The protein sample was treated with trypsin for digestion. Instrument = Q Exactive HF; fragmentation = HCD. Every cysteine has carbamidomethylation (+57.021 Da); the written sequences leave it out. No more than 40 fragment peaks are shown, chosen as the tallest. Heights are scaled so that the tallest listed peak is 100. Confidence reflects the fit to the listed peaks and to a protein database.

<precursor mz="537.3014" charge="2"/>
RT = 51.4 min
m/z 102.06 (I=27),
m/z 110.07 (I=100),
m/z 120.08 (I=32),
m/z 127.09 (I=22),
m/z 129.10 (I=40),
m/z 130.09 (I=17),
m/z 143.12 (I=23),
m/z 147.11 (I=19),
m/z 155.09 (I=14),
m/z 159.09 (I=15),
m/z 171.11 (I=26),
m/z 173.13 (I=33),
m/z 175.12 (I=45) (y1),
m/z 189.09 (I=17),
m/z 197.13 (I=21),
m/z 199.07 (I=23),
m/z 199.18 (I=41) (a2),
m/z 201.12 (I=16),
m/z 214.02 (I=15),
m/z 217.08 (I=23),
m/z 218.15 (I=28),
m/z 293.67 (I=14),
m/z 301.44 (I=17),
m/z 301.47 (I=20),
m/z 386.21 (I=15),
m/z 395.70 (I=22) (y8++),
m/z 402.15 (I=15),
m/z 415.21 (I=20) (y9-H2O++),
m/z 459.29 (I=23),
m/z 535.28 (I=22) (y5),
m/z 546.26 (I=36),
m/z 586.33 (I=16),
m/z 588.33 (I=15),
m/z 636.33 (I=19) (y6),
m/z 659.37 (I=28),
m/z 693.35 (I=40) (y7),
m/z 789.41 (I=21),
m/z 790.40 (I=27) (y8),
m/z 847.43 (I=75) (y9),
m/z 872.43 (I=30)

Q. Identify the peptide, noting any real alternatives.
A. LLGPGTTTTGR
Reliability: high, 99%

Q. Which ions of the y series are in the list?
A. y1, y5, y6, y7, y8 and y9.

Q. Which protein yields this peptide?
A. SH3 and multiple ankyrin repeat domains protein 3 (A0A8D1INV5), residues 1133 to 1143 (shared; other genes: 19).

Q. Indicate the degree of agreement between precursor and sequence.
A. m/z (calc) = 537.3011; error = +0.5 ppm.

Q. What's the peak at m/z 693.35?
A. Ion y7 is the peak at m/z 693.35: the last 7 residues (GTTTTGR), charge 1+.